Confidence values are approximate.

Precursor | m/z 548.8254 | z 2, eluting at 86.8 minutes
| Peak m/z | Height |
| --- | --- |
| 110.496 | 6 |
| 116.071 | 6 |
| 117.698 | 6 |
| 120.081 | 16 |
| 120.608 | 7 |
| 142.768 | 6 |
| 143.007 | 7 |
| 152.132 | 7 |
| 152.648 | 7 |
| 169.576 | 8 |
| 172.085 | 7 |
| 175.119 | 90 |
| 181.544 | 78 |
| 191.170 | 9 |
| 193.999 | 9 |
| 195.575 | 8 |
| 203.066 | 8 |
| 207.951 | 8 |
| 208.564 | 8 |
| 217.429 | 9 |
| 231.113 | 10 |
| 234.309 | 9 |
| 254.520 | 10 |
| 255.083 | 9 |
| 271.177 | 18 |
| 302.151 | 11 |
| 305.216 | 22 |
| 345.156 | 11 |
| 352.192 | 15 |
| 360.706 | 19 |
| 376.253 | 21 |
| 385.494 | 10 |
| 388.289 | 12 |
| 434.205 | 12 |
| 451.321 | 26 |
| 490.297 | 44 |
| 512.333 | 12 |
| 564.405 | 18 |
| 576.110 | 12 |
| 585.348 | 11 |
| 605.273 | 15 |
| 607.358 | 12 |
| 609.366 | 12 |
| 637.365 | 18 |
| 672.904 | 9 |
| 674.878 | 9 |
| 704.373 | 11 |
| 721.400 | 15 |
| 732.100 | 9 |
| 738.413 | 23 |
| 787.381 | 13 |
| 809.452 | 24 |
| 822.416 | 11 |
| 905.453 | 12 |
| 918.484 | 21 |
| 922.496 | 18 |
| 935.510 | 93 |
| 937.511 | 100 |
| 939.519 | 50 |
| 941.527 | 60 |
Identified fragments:
m/z 120.081: F immonium
m/z 175.119: y1
m/z 271.177: y2-NH3
m/z 305.216: whole tag
m/z 376.253: b1
m/z 434.205: int(NFTA)
m/z 490.297: b2
m/z 607.358: y5
m/z 609.366: a3
m/z 637.365: b3
m/z 704.373: y6-NH3
m/z 721.400: y6
m/z 738.413: b4
m/z 809.452: b5
Call: (tmtpro)-ANFTAIR - 98%
Modified residues: a TMTpro tag on the N-terminus
Chemical formula: C43[13C]7H82N12[15N]2O13
Error: +0.1 ppm
Backbone bonds with an ion: 6 of 6
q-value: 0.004
Protein: Golgi SNAP receptor complex member 1 (Gosr1, O88630)
Position in protein: 127-133
Protein's organism: Mus musculus
Observed mass: 1095.636 Da

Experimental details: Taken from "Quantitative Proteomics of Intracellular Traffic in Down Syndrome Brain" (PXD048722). Organism(s): Mus musculus. The digestion used trypsin. The experiment used Orbitrap Fusion as its mass spectrometer.